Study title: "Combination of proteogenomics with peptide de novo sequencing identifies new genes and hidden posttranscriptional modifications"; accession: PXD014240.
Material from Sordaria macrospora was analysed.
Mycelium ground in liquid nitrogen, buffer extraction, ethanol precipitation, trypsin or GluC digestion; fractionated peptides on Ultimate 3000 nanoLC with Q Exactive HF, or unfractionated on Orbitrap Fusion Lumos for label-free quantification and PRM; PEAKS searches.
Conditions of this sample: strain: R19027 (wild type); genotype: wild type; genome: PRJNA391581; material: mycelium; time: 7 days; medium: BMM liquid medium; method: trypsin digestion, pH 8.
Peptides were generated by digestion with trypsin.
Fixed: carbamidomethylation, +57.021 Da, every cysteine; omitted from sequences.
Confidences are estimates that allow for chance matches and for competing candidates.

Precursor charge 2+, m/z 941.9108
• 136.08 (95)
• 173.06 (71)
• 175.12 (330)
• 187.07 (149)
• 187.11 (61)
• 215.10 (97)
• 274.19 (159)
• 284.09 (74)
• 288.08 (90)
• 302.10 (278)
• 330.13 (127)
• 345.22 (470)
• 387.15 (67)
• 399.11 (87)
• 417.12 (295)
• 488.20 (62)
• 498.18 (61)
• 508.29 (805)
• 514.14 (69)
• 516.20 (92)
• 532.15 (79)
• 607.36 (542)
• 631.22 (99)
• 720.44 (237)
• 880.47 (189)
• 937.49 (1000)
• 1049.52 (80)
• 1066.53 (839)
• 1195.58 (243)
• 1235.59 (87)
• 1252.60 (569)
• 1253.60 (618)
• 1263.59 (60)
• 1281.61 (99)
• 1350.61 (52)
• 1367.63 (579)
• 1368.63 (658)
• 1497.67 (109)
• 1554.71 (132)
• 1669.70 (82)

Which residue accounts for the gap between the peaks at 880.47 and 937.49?
The spacing comes out at 57.02. That corresponds to glycine (G), residue mass 57.02.

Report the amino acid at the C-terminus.
R (arginine).

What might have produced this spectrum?
VDN[+0.9840]GEDGEEGCIVYAVR - 0.99

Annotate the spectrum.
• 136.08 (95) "Imm-Y"
• 173.06 (71) "N[+0.9840]G internal"
• 175.12 (330) "y1+"
• 187.07 (149) "GE internal"
• 187.11 (61) "a2+"
• 215.10 (97) "b2+"
• 274.19 (159) "y2+"
• 284.09 (74) "N[+0.9840]GE-H2O internal"
• 288.08 (90) "DN[+0.9840]G internal"
• 302.10 (278) "N[+0.9840]GE internal"
• 330.13 (127) "b3+"
• 345.22 (470) "y3+"
• 387.15 (67) "b4+"
• 399.11 (87) "none"
• 417.12 (295) "DN[+0.9840]GE internal"
• 488.20 (62) "a5+"
• 498.18 (61) "b5-H2O+"
• 508.29 (805) "y4+"
• 514.14 (69) "none"
• 516.20 (92) "b5+"
• 532.15 (79) "none"
• 607.36 (542) "y5+"
• 631.22 (99) "b6+"
• 720.44 (237) "y6+"
• 880.47 (189) "y7+"
• 937.49 (1000) "y8+"
• 1049.52 (80) "y9-NH3+"
• 1066.53 (839) "y9+"
• 1195.58 (243) "y10+"
• 1235.59 (87) "none"
• 1252.60 (569) "y11+"
• 1253.60 (618) "y11+ M+1"
• 1263.59 (60) "none"
• 1281.61 (99) "none"
• 1350.61 (52) "y12-NH3+"
• 1367.63 (579) "y12+"
• 1368.63 (658) "y12+ M+1"
• 1497.67 (109) "none"
• 1554.71 (132) "none"
• 1669.70 (82) "none"

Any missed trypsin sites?
No site was missed.